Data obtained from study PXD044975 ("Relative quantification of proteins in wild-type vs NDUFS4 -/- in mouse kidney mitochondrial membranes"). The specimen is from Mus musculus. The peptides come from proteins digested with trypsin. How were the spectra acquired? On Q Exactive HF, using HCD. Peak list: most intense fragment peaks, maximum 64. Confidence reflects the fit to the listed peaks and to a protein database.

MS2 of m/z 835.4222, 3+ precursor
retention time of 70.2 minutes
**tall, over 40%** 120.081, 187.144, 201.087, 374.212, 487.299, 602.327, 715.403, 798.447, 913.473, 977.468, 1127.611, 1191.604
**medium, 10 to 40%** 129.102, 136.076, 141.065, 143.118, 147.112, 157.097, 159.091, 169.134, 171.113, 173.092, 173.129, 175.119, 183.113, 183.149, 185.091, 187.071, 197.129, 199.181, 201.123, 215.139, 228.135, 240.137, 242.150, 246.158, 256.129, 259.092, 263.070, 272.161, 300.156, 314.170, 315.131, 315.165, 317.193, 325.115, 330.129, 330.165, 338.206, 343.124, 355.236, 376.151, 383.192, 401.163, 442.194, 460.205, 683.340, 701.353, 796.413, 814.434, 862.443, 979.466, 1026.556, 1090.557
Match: ADSSVQLLAEEAVTLDM[Oxidation]LDLGAAR
Posterior probability: 99%
Close rivals: nothing close
Modifications: oxidation on M17
Error: -1.1 ppm
Matched intensity: 80%
Cleavages seen: 15 of 23
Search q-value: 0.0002
From protein: ATP synthase F(1) complex subunit delta, mitochondrial (Atp5f1d, Q9D3D9)
Protein positions: 108-131
Taxon: Mus musculus
Neutral mass: 2503.245 Da
Peptide ends: one end was not made by the enzyme
Stretches of unproven order: A1-D2, S3-V5, Q6-L7, A9-V13
Assigned peaks: 487.30 is y5, 602.33 is y6, 913.47 is y9-CH4SO, 977.47 is y9, 374.21 is y4, 187.14 is internal TL-CO, 1191.60 is y11, 715.40 is y7, 201.09 is internal AE, 1127.61 is y11-CH4SO, 798.45 is y8-CH4SO, 246.16 is y2, 175.12 is y1, 343.12 is b4-H2O, 187.07 is b2, 330.13 is internal AEE, 1026.56 is y10-CH4SO, 862.44 is y8, 242.15 is internal QL, 1090.56 is y10, 228.14 is internal VQ, 215.14 is internal TL, 814.43 is b8, 263.07 is internal DM[Oxidation], 701.35 is b7, 173.09 is internal AE-CO, 183.11 is internal VT-H2O, 259.09 is internal EE, 201.12 is internal VT, 442.19 is b5-H2O, 355.24 is internal QLL, 317.19 is y3, 401.16 is internal AEEA, 143.12 is internal AV-CO, 171.11 is internal AV, 197.13 is internal TL-H2O, 330.17 is internal TLD, 460.21 is b5, 796.41 is b8-H2O, 315.17 is internal SVQ, 683.34 is b7-H2O, 272.16 is internal AVT, 376.15 is internal LDM[Oxidation], 173.13 is internal VT-CO, 314.17 is internal LAE, 300.16 is internal EAV